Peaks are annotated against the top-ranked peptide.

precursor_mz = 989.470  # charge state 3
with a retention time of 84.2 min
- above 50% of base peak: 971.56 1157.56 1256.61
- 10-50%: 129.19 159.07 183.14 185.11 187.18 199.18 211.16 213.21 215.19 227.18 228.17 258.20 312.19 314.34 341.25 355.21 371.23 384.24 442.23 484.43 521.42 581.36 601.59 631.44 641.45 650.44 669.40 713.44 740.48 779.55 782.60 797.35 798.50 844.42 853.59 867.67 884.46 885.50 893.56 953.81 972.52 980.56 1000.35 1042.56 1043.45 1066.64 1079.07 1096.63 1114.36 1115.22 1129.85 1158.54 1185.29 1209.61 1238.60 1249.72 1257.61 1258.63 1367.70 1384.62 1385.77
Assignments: {"y11": 1157.56, "y9": 971.56, "y12": 1256.61, "b8": 740.48, "y11 iso1": 1158.54, "y10": 1042.56, "b2-NH3": 211.16, "y8": 884.46, "y20 2+": 1114.36, "y13": 1384.62, "y12 iso1": 1257.61, "y9 iso1": 972.52, "y7": 797.35, "b9": 853.59, "y22 2+": 1185.29, "y6": 650.44, "b7": 669.40, "y5": 521.42, "y13 iso1": 1385.77, "y7 iso1": 798.50, "b6-NH3": 581.36, "y12-H2O": 1238.60, "y13-NH3": 1367.70, "y10 iso1": 1043.45, "a7": 641.45, "b11": 1096.63}
What it could be: {"VQAALDAALQDEDEIQVDASSFESTASR": 0.99}
Modifications: none
Theoretical neutral mass: 2965.3789 Da
Intensity explained: 49%
Cleavages seen: 14 of 27
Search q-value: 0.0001
Organism: Mus musculus
Observed mass: 2965.388 Da
Order taken from the database: V1-D6, Q10-D11, E12-I15, S24-R28

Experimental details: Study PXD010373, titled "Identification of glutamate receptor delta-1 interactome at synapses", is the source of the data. Biological source: Mus musculus. Enzymatic digestion was performed using trypsin. Setup: Orbitrap Fusion Lumos, HCD. Expect fragment mass errors of up to 0.5 m/z.